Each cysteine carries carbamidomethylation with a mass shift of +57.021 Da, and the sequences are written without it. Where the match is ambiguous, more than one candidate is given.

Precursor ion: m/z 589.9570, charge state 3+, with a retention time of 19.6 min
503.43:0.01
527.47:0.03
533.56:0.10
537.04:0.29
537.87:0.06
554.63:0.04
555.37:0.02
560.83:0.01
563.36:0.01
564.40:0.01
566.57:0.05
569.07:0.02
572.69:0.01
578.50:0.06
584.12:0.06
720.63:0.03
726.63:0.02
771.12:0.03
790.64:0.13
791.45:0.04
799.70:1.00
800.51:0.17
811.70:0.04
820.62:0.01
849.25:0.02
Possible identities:
1. AVGTCQFKDEEIKDK - 99%
Mods: only the fixed ones
Molecular formula: C75H122N20O27S
Intensity explained: 61%
From protein: Exopolyphosphatase (B2M23_20365, A0AAC9QYN0)
Protein positions: 278-292
Species: Eubacterium limosum
Stretches of unproven order: A1-V2, C5-D14
Peak identities:
ion	m/z
y11++	720.63
y12++	771.12
y13++	799.70
y13+++	533.56
b14++	811.70
y13-H2O++	790.64
prec-H2O+++	584.12

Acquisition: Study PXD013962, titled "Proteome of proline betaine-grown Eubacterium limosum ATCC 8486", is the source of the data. Source organism: Eubacterium limosum. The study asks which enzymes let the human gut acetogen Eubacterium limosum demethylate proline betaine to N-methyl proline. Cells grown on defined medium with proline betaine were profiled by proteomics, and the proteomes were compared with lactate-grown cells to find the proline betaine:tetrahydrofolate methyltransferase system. Recorded for this sample: strain: ATCC 8486; material: cells; medium: defined medium with 50 mM proline betaine; treatment: growth substrate proline betaine. The sample was digested using trypsin. The experiment used Orbitrap Fusion as its mass spectrometer. Fragment masses are of low resolution, good to about 0.5 m/z.